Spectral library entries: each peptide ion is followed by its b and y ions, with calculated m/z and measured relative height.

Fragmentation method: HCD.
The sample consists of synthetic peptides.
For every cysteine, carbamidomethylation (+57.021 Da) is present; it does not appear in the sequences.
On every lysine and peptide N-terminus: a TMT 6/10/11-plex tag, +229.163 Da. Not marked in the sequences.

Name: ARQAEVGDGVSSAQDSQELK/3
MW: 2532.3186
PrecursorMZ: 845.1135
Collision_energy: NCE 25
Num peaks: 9
376.276 20 y1+
528.785 100 b8++
729.381 20 b13++
793.410 40 b14++
833.493 40 y5+
850.924 60 b15++
948.520 20 y6+
1022.990 20 b18++
1477.770 20 y12+

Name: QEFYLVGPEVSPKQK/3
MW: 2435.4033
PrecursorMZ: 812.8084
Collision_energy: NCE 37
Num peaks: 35
120.081 3 imm(F)
358.229 37 b1+
376.276 25 y1+
431.300 1 y3++
479.826 51 y4++
487.271 55 b2+
504.334 18 y2+
523.342 35 y5++
572.876 21 y6++
634.340 64 b3+
637.398 3 y7++
685.924 24 y8++
714.435 42 y9++
763.969 14 y10++
797.403 100 b4+
820.511 6 y11++
861.592 6 y3+
902.043 3 y12++
910.487 90 b5+
958.645 54 y4+
967.045 2 b13++
975.577 2 y13++
1009.556 51 b6+
1031.075 1 b14++
1040.098 2 y14++
1045.677 35 y5+
1066.577 24 b7+
1144.745 8 y6+
1292.672 7 b9+
1370.841 13 y8+
1391.741 3 b10+
1427.862 21 y9+
1478.773 3 b11+
1526.931 6 y10+
1640.015 2 y11+

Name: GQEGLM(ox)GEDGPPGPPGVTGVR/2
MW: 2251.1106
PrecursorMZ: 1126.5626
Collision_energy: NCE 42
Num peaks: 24
175.119 40 y1+
274.187 4 y2+
287.192 44 b1+
331.209 23 y3+
415.250 53 b2+
432.257 13 y4+
517.293 7 y11++
531.325 4 y5+
544.293 47 b3+
588.346 5 y6+
601.314 58 b4+
685.399 12 y7+
714.398 35 b5+
782.452 20 y8+
839.473 9 y9+
861.434 2 b6+
936.526 13 y10+
1033.579 16 y11+
1090.600 100 y12+
1162.525 2 b9+
1205.627 4 y13+
1219.546 2 b10+
1334.670 1 y14+
1391.691 4 y15+

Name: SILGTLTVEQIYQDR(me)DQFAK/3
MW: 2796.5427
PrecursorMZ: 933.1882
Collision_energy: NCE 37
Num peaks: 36
317.202 100 b1+
376.276 49 y1+
430.286 96 b2+
447.313 35 y2+
504.295 86 y6++
543.370 66 b3+
561.809 4 y7++
594.381 27 y3+
600.392 31 b4+
625.838 3 y8++
701.440 45 b5+
707.370 8 y9++
722.440 40 y4+
763.912 4 y10++
814.524 33 b6+
827.941 18 y11++
837.467 26 y5+
892.462 15 y12++
915.571 40 b7+
941.997 11 y13++
992.521 20 y14++
1007.584 8 y6+
1014.640 12 b8+
1038.562 15 b16++
1049.062 16 y15++
1099.586 12 y16++
1128.097 44 y17++
1143.682 24 b9+
1176.126 8 b18++
1184.639 37 y18++
1241.181 14 y19++
1250.669 6 y8+
1271.741 16 b10+
1384.825 9 b11+
1413.732 11 y9+
1783.918 4 y12+

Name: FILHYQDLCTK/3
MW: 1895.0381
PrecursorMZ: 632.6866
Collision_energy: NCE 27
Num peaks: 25
319.181 2 y3++
370.736 53 b4++
375.723 1 y4++
376.276 15 y1+
377.239 2 b1+
452.268 29 b5++
477.323 33 y2+
490.323 5 b2+
497.265 5 y6++
516.297 46 b6++
573.811 100 b7++
578.797 14 y7++
603.407 30 b3+
630.353 48 b8++
637.354 64 y3+
647.327 9 y8++
703.869 1 y9++
710.368 16 b9++
740.466 30 b4+
750.438 25 y4+
760.892 4 b10++
865.465 33 y5+
903.529 6 b5+
993.524 13 y6+
1156.587 4 y7+

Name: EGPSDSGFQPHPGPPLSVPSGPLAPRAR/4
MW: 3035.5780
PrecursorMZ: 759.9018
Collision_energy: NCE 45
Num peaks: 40
175.119 25 y1+
246.156 6 y2+
250.159 4 y4++
285.677 2 y5++
342.219 2 y6++
359.213 34 b1+
390.746 8 y7++
416.234 34 b2+
419.256 8 y8++
462.772 2 y9++
499.310 14 y4+
505.632 2 y15+++
511.299 33 y10++
513.287 2 b3+
560.833 2 y11++
570.347 6 y5+
600.319 17 b4+
604.349 9 y12++
660.891 5 y13++
683.431 3 y6+
684.823 7 b11++
709.417 11 y14++
715.346 71 b5+
757.944 9 y15++
761.860 11 b13++
780.484 7 y7+
786.454 8 y16++
802.378 23 b6+
834.981 16 y17++
837.505 6 y8+
859.399 100 b7+
924.537 9 y9+
1006.468 43 b8+
1021.590 44 y10+
1120.659 4 y11+
1134.526 45 b9+
1207.691 7 y12+
1231.579 2 b10+
1368.638 5 b11+
1417.827 4 y14+

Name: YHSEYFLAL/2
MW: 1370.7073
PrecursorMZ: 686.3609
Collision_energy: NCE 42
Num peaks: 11
132.102 8 y1+
203.139 8 y2+
373.687 100 b4++
393.234 19 b1+
455.219 37 b5++
528.753 2 b6++
530.292 30 b2+
617.324 12 b3+
746.367 47 b4+
909.430 19 b5+
1056.499 4 b6+

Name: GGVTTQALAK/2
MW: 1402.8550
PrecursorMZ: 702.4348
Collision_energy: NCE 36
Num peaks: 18
287.192 18 b1+
344.213 36 b2+
376.276 100 y1+
443.282 65 b3+
447.313 81 y2+
544.329 44 b4+
560.397 57 y3+
631.434 63 y4+
645.377 40 b5+
759.493 26 y5+
773.435 72 b6+
844.473 93 b7+
860.540 34 y6+
957.557 78 b8+
961.588 62 y7+
1028.594 58 b9+
1060.656 7 y8+
1117.678 15 y9+

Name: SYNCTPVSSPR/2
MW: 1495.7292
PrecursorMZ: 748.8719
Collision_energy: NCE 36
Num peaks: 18
175.119 20 y1+
272.172 44 y2+
317.202 53 b1+
359.204 12 y3+
446.236 21 y4+
480.266 29 b2+
594.308 32 b3+
642.357 56 y6+
743.405 26 y7+
754.339 45 b4+
855.387 100 b5+
903.435 22 y8+
1017.478 42 y9+
1051.508 42 b7+
1138.540 27 b8+
1180.542 55 y10+
1225.572 21 b9+
1322.625 15 b10+